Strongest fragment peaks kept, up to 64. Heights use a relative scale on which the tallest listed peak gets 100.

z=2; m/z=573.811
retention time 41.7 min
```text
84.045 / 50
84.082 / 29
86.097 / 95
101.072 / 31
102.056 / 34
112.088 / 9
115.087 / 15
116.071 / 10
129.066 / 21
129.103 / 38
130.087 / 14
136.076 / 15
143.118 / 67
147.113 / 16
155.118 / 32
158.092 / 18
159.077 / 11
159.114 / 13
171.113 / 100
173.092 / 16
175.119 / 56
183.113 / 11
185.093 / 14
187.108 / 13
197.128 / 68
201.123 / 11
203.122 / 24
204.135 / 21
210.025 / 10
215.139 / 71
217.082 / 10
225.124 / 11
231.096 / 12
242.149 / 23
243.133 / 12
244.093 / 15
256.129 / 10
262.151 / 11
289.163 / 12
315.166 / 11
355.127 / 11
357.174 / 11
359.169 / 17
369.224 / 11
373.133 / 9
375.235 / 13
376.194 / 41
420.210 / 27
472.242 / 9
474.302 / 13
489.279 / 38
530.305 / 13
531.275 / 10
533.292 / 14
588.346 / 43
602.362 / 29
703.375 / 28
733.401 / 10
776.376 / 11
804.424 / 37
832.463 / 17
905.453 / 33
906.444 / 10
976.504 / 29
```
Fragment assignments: 86.097 is immonium L/I; 112.088 is immonium R-NH3; 143.118 is a2; 158.092 is y1-NH3; 171.113 is b2; 173.092 is AT internal; 175.119 is y1; 183.113 is IS-H2O internal; 201.123 is IS internal; 217.082 is TD internal; 242.149 is b3; 289.163 is y3; 315.166 is ISGG internal; 359.169 is y4-NH3; 376.194 is y4; 489.279 is y5; 588.346 is y6; 703.375 is y7; 804.424 is y8; 976.504 is y10
ID: VAATTDVISGGR (99%)
Mods: none; Formula: C47H83N15O18; Theoretical neutral mass: 1145.6041 Da; Explained intensity: 44%; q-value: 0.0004; Protein match: Luciferase-like protein (MSMEI_5564, I7GFN4); Residues: 97-108; Taxon: Mycolicibacterium smegmatis; Order not fixed by the main ion series: V1-A2

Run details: The sample under study is from Mycolicibacterium smegmatis MC2 155. Sample details: strain: MC2155; treatment: anti-FLAG co-immunoprecipitation. Peptides were generated by digestion with trypsin. Analysis was carried out on Q Exactive.